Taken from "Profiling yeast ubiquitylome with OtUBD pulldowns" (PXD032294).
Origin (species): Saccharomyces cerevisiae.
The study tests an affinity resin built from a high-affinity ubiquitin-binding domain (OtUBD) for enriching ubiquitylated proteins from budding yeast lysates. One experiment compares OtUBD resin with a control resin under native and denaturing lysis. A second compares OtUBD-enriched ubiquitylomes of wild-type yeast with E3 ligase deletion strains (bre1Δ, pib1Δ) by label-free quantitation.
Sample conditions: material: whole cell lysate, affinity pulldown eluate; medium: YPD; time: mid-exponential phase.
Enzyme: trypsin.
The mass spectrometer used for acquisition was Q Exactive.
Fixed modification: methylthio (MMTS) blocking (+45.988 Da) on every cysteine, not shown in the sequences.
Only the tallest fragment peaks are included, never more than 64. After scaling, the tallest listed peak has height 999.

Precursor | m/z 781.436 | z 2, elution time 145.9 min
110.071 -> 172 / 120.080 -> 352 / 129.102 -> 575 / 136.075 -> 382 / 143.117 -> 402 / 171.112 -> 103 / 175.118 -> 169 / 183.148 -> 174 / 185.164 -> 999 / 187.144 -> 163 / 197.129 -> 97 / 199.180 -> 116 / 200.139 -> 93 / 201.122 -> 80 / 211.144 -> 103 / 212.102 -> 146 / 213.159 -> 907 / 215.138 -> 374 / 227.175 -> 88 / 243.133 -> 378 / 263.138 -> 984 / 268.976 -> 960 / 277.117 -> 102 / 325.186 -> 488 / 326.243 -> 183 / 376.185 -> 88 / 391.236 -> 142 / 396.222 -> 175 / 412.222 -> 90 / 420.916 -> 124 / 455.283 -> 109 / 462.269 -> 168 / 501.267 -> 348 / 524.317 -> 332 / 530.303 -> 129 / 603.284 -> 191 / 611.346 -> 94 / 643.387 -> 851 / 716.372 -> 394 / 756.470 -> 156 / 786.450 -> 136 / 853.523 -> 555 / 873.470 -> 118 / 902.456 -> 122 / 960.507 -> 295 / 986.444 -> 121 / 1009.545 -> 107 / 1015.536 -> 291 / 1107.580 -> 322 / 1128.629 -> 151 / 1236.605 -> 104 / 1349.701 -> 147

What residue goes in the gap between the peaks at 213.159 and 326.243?
The difference is 113.084, which corresponds to leucine or isoleucine (L/I), residue mass 113.084.

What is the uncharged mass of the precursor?
The neutral mass is 1560.857 Da, from (m/z − 1.00728) × 2.

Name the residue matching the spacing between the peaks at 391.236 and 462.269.
Taking the difference yields 71.033, in agreement with alanine (A), residue mass 71.037.

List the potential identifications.
VIIEFSSPNIAKPF (confidence 99%)

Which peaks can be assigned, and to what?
[(263.138, "y2"), (391.236, "y3"), (462.269, "y4"), (786.450, "y7"), (960.507, "y9"), (1107.580, "y10"), (1236.605, "y11"), (1349.701, "y12"), (213.159, "b2"), (326.243, "b3"), (455.283, "b4"), (873.470, "b8"), (185.164, "a2"), (325.186, "int PNI"), (396.222, "int PNIA"), (524.317, "int PNIAK"), (120.080, "imm. F")]

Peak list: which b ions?
b2, b3, b4 and b8.